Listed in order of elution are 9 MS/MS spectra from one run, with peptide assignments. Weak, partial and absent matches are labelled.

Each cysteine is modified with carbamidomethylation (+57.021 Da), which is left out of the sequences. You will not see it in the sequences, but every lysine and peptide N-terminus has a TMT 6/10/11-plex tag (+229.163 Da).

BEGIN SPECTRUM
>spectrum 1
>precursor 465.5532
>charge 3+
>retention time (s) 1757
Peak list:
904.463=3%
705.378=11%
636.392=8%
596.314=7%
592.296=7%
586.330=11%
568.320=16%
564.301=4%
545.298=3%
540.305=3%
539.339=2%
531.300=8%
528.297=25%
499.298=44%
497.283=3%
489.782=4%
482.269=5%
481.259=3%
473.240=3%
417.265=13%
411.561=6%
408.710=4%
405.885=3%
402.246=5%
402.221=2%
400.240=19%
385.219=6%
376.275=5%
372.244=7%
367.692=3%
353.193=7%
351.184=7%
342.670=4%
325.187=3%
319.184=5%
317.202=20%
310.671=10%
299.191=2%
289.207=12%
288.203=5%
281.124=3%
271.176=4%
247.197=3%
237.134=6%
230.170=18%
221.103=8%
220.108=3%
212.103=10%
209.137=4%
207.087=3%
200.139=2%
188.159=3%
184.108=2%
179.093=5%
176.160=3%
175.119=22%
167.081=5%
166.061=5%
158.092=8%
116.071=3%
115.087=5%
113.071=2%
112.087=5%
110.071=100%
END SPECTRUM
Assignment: SM[Oxidation]QHS[Phospho]PNLR (prob. 99%)
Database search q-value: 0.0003 | Protein: Nebulette (NEBL, O76041) | Order not fixed by the main ion series: M2-Q3, H4-S5
Assignments: 110.071 immonium H, 499.298 y(4), 528.297 b(3)-CH4SO, 175.119 y(1), 317.202 b(1), 400.240 b(2)-CH4SO, 230.170 tag ion, 568.320 y(5)-H3PO4, 289.207 a(1), 705.378 y(6)-H3PO4, 212.103 internal PN, 158.092 y(1)-NH3, 353.193 y(6)-H3PO4++, 592.296 b(3), 385.219 y(3)-NH3, 112.087 immonium R-NH3, 288.203 y(2), 482.269 y(4)-NH3, 402.246 y(3), 564.301 a(3), 271.176 y(2)-NH3, 325.187 internal PNL, 184.108 internal PN-CO

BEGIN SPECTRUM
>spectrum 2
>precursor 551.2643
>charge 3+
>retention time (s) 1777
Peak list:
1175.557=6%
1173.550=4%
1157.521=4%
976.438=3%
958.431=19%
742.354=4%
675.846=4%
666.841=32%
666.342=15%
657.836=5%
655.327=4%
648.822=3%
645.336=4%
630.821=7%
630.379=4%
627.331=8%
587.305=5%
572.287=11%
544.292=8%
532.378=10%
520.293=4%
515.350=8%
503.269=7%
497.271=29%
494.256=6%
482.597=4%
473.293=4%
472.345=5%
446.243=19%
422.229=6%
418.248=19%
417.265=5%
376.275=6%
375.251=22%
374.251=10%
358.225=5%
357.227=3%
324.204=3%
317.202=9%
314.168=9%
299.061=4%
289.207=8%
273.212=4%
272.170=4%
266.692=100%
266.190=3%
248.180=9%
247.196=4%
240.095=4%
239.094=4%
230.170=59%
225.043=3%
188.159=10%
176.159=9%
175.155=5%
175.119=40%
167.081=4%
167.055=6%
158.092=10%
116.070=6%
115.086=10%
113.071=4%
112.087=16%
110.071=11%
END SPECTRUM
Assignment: SEGS[Phospho]M[Oxidation]STDKR (prob. 80%); SEGSM[Oxidation]S[Phospho]TDKR (prob. 15%); SEGSM[Oxidation]ST[Phospho]DKR (prob. 5%)
The peaks do not settle the modification site.
Protein: SAFB-like transcription modulator (SLTM, Q9NWH9)
Assignments (best match): 266.692 y(2)++, 230.170 tag ion, 175.119 y(1), 418.248 y(5)++, 446.243 b(2), 112.087 immonium R-NH3, 572.287 b(4)-H3PO4, 532.378 y(2), 158.092 y(1)-NH3, 317.202 b(1), 289.207 a(1), 515.350 y(2)-NH3, 503.269 b(3), 630.379 y(3)-NH3, 324.204 y(3)++

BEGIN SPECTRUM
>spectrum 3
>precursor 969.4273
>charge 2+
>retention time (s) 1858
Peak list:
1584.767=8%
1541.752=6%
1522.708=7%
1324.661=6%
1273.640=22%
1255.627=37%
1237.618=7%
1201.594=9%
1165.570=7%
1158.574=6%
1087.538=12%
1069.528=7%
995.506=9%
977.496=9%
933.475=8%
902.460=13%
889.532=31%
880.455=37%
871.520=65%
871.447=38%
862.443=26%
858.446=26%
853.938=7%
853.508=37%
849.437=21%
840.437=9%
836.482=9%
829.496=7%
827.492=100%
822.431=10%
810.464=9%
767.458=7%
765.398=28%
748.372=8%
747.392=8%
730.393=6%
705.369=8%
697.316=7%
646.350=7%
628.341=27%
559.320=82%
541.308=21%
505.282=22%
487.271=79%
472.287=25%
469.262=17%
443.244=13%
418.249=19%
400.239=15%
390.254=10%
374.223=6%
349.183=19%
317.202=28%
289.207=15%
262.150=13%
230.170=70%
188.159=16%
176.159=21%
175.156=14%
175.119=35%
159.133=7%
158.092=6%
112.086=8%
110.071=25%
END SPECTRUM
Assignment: STS[Phospho]PAGQHHS[Phospho]PISSR (prob. 98%)
Protein: Zinc finger CCCH domain-containing protein 13 (ZC3H13, Q5T200) | Order not fixed by the main ion series: S3-S10, P11-I12
Assignments: 559.320 y(5), 487.271 b(3)-H3PO4, 230.170 tag ion, 1255.627 y(12)-H3PO4, 175.119 y(1), 317.202 b(1), 765.398 y(7)-H3PO4, 628.341 y(6)-H3PO4, 110.071 immonium H, 541.308 y(5)-H2O, 418.249 b(2), 349.183 y(3), 400.239 b(2)-H2O, 289.207 a(1), 262.150 y(2), 902.460 y(8)-H3PO4, 1087.538 y(10)-H3PO4, 390.254 a(2), 977.496 b(8)-H3PO4, 840.437 b(7)-H3PO4, 112.086 immonium R-NH3, 1158.574 y(11)-H3PO4, 158.092 y(1)-NH3

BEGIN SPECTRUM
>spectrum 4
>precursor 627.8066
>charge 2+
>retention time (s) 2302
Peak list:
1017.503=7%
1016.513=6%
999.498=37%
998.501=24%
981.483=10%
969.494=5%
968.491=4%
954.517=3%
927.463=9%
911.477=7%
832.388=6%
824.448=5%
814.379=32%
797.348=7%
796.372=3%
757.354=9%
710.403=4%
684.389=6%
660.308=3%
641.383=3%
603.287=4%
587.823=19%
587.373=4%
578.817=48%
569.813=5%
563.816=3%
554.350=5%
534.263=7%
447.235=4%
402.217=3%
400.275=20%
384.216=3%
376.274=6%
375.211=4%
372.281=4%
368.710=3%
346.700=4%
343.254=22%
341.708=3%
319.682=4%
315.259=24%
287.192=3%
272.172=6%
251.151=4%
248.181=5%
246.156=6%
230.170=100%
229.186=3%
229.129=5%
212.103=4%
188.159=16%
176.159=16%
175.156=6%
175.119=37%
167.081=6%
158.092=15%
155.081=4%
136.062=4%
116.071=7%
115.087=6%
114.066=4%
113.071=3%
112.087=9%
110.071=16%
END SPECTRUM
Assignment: LGPGSS[Phospho]GGSAR (prob. 50%); LGPGS[Phospho]SGGSAR (prob. 45%)
The peaks do not settle the modification site.
Protein: Transmembrane protein 11, mitochondrial (TMEM11, P17152)
Assignments (best match): 230.170 tag ion, 578.817 precursor-H3PO4++, 175.119 y(1), 814.379 y(10)-H3PO4, 315.259 a(1), 343.254 b(1), 400.275 b(2), 158.092 y(1)-NH3, 757.354 y(9)-H3PO4, 112.087 immonium R-NH3, 911.477 b(9)-H3PO4, 246.156 y(2), 229.129 y(2)-NH3, 824.448 b(8)-H3PO4, 554.350 b(4), 372.281 a(2), 447.235 y(5), 603.287 y(7)-H3PO4, 710.403 b(6)-H3PO4, 212.103 internal GPG, 660.308 y(8)-H3PO4, 641.383 b(5)

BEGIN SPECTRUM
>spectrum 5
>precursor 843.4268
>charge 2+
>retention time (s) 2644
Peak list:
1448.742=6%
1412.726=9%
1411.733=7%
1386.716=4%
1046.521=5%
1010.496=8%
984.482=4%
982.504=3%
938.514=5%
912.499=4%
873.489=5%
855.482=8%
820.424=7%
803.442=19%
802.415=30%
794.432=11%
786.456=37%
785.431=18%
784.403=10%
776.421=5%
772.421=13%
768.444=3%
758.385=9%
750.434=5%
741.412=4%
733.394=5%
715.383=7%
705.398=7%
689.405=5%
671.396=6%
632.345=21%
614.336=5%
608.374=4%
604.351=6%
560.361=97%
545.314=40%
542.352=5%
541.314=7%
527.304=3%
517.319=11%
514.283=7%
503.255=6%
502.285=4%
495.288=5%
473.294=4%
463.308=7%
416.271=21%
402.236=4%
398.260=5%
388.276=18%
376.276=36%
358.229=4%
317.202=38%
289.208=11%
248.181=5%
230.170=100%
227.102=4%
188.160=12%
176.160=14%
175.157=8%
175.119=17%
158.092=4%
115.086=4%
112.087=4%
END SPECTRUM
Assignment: SVESTS[Phospho]PEPSK (prob. 95%)
Protein: Protein SON (SON, P18583) | Order not fixed by the main ion series: none
Assignments: 230.170 tag ion, 560.361 y(3), 545.314 b(3), 317.202 b(1), 786.456 y(5), 376.276 y(1), 802.415 b(6)-H3PO4, 416.271 b(2), 632.345 b(4), 388.276 a(2), 289.208 a(1), 794.432 precursor-H3PO4++, 517.319 a(3), 855.482 y(6)-H3PO4, 715.383 b(5)-H2O, 705.398 a(5), 463.308 y(2), 604.351 a(4), 671.396 y(4)-H2O, 542.352 y(3)-H2O, 733.394 b(5), 614.336 b(4)-H2O, 689.405 y(4), 398.260 b(2)-H2O, 227.102 internal PE, 768.444 y(5)-H2O, 527.304 b(3)-H2O

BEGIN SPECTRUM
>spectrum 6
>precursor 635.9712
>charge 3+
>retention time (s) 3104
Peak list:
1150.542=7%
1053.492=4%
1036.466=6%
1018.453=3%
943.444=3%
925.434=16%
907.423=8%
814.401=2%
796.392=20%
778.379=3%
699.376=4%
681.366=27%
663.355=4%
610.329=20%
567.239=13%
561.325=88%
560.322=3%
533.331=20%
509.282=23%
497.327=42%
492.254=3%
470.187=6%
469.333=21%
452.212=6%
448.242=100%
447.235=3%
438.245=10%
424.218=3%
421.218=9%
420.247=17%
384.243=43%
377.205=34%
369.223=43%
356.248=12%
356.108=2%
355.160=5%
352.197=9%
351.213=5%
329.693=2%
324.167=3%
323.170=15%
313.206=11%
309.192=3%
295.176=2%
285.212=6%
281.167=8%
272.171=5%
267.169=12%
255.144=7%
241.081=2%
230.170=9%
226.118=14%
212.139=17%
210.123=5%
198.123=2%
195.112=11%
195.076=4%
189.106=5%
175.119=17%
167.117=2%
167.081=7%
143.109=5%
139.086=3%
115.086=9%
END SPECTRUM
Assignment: M[Oxidation]ALPPQEDATAS[Phospho]PPR (prob. 95%)
Protein: Serine/arginine repetitive matrix protein 2 (SRRM2, Q9UQ35) | Order not fixed by the main ion series: P4-S12
Assignments: 448.242 b(2), 561.325 b(3), 384.243 b(2)-CH4SO, 369.223 y(3), 497.327 b(3)-CH4SO, 377.205 b(1), 681.366 y(7)-H3PO4, 509.282 y(5)-H3PO4, 796.392 y(8)-H3PO4, 610.329 y(6)-H3PO4, 533.331 a(3), 175.119 y(1), 420.247 a(2), 925.434 y(9)-H3PO4, 323.170 internal PPQ, 226.118 internal PQ, 567.239 y(10)-H2O++, 195.112 internal PP, 438.245 y(4)-H3PO4, 230.170 tag ion, 352.197 y(3)-NH3, 1150.542 y(11)-H3PO4, 255.144 y(2)-NH3, 470.187 internal PQED, 452.212 internal PPQE, 272.171 y(2), 351.213 y(3)-H2O, 355.160 internal PQE, 1053.492 y(10)-H3PO4, 167.117 internal PP-CO, 198.123 internal PQ-CO

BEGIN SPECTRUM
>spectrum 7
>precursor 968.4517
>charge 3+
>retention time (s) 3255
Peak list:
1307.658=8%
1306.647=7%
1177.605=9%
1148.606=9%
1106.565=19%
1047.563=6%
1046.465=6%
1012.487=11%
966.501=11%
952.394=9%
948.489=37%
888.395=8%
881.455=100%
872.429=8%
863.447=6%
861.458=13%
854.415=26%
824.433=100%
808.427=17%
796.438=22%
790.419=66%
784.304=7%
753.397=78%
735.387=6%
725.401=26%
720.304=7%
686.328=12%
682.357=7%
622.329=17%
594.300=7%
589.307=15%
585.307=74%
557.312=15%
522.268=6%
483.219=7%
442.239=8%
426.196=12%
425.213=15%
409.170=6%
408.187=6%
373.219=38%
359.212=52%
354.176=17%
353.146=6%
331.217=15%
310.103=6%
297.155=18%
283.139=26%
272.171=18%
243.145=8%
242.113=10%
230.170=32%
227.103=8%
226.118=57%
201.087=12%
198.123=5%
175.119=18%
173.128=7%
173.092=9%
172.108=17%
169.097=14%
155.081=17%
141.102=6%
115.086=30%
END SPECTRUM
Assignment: EPEPAAGPQAEESATVSAPAPM[Oxidation]S[Phospho]PTR (prob. 99%)
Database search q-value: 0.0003 | Protein: Sodium channel modifier 1 (SCNM1, Q9BWG6) | Order not fixed by the main ion series: P2-E3, P8-Q9, E12-A18, P19-A20, P21-S23, P24-T25
Assignments: 881.455 b(7), 824.433 b(6), 753.397 b(5), 585.307 b(3), 226.118 internal PQ, 359.212 b(1), 373.219 y(3), 230.170 tag ion, 854.415 y(8)-H3PO4, 283.139 internal GPQ, 725.401 a(5), 796.438 a(6), 1106.565 b(9), 297.155 internal PQA, 175.119 y(1), 354.176 internal AGPQ, 155.081 internal GP, 331.217 a(1), 557.312 a(3), 169.097 internal PA, 426.196 internal PQAE, 201.087 internal AE, 686.328 y(6)-H3PO4, 1012.487 y(10)-H3PO4, 1177.605 b(10), 952.394 y(8), 173.092 internal AT, 442.239 y(4)-H3PO4, 227.103 internal PE, 888.395 y(8)-CH4SO, 1307.658 b(11) isotope, 682.357 b(4), 1306.647 b(11), 784.304 y(6), 720.304 y(6)-CH4SO, 863.447 b(7)-H2O, 1046.465 y(10)-CH4SO, 522.268 internal PAAGPQ, 141.102 internal PA-CO, 735.387 b(5)-H2O, 198.123 internal PQ-CO

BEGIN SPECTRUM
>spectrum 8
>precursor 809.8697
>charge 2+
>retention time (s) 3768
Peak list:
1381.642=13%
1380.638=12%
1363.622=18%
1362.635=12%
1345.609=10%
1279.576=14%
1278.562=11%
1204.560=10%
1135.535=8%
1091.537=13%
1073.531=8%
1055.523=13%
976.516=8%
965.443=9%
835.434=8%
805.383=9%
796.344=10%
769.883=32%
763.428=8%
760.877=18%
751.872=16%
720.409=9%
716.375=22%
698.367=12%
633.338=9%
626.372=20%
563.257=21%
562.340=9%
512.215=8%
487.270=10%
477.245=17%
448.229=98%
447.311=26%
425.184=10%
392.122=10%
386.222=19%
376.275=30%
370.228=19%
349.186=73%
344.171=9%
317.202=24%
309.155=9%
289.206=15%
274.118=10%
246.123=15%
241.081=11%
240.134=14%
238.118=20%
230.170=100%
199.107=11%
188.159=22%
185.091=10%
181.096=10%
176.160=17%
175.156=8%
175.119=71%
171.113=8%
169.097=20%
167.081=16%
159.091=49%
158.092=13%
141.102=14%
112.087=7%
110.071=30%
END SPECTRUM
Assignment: SS[Phospho]TQTLEDSWR (prob. 85%); SSTQT[Phospho]LEDSWR (prob. 10%)
The peaks do not settle the modification site.
Protein: Protein KIBRA (WWC1, Q8IX03) | Order not fixed by the main ion series: T3-T5, L6-E7, S9-W10
Assignments (best match): 230.170 tag ion, 448.229 y(3), 175.119 y(1), 159.091 immonium W, 317.202 b(1), 716.375 b(5)-H3PO4, 563.257 y(4), 386.222 b(2)-H3PO4, 760.877 precursor-H3PO4++, 289.206 a(1), 158.092 y(1)-NH3, 487.270 b(3)-H3PO4, 796.344 b(5)-H2O, 1204.560 y(10)-H3PO4, 344.171 y(2)-NH3, 805.383 y(6), 1073.531 b(8)-H3PO4, 1135.535 y(9), 112.087 immonium R-NH3

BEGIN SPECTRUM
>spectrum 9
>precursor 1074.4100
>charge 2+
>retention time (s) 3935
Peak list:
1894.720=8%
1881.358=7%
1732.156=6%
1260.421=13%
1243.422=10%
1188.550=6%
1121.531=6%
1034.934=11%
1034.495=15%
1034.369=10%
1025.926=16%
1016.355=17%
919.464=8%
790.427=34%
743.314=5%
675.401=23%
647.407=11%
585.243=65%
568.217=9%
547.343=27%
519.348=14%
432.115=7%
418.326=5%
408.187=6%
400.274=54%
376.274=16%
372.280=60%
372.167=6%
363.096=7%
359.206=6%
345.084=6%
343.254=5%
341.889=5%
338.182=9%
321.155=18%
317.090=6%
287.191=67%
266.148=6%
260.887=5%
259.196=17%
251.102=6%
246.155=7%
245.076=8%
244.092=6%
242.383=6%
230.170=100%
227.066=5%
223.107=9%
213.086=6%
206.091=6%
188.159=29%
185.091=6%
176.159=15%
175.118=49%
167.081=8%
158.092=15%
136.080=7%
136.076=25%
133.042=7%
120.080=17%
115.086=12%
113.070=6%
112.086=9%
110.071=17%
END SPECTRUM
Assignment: GLFQDEDSCS[Phospho]DCSYR (prob. 75%); GLFQDEDS[Phospho]CSDCSYR (prob. 15%)
The peaks do not settle the modification site.
Protein: SHC SH2 domain-binding protein 1 (SHCBP1, Q8NEM2)
Assignments (best match): 230.170 tag ion, 287.191 b(1), 585.243 y(4), 372.280 a(2), 400.274 b(2), 175.118 y(1), 790.427 b(5), 547.343 b(3), 136.076 immonium Y, 675.401 b(4), 321.155 y(2)-NH3, 120.080 immonium F, 1016.355 y(8)-H3PO4, 259.196 a(1), 158.092 y(1)-NH3, 1034.495 b(7), 519.348 a(3), 1260.421 y(10)-H3PO4, 647.407 a(4), 223.107 internal SY-CO, 112.086 immonium R-NH3, 338.182 y(2), 568.217 y(4)-NH3, 919.464 b(6), 245.076 internal DE, 133.042 immonium C(cam), 363.096 internal DSC, 251.102 internal SY, 1121.531 b(8), 408.187 y(3)-NH3, 345.084 internal DSC-H2O, 244.092 internal QD, 227.066 internal DE-H2O

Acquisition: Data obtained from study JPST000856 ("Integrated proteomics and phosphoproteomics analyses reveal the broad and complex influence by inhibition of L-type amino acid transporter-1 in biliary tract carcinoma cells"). Source species: Homo sapiens. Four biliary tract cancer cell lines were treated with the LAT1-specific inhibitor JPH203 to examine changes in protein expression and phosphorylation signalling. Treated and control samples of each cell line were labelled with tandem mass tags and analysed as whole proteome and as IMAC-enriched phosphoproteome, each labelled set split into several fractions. The sample: strain: KKU-100; material: biliary tract cancer cells; extract: IMAC phosphopeptide enrichment. Digest: trypsin. The measurements were made on Q Exactive.